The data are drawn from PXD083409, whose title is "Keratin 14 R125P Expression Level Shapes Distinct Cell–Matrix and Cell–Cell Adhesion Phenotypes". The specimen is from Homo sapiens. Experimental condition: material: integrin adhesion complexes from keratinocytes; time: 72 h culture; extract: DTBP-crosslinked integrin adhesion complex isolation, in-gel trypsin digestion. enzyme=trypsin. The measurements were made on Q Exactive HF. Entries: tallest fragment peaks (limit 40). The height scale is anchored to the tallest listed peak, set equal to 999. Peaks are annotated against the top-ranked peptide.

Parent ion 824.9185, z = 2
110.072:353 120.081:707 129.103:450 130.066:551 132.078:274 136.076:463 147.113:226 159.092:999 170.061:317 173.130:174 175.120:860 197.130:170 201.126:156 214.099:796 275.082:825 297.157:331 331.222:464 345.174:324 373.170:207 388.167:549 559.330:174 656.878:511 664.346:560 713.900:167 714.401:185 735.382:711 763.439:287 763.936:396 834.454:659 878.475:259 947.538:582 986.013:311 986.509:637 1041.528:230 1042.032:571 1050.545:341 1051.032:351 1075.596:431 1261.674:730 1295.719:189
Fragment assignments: [(175.12, "y1 +R"), (664.35, "y5"), (735.38, "y6 +A"), (834.45, "y7 +V"), (947.54, "y8 +L"), (1075.60, "y9 +Q"), (1261.67, "y10 +W"), (275.08, "b2 +NC(cam)"), (388.17, "b3 +I"), (136.08, "imm. Y"), (159.09, "imm. W")]
Best candidate: NC(cam)IWQLVAPTQYR
Confidence in the match: 99%
Close rivals: none in contention
Modifications: carbamidomethylation on C2; Calculated mass: 1647.8191 Da; Precursor mass error: +2.0 ppm; Matched intensity: 42%; Bonds covered: 8 of 12; Taxon: Homo sapiens; Measured neutral mass: 1647.822 Da; Order taken from the database: N1-C2, P9-Y12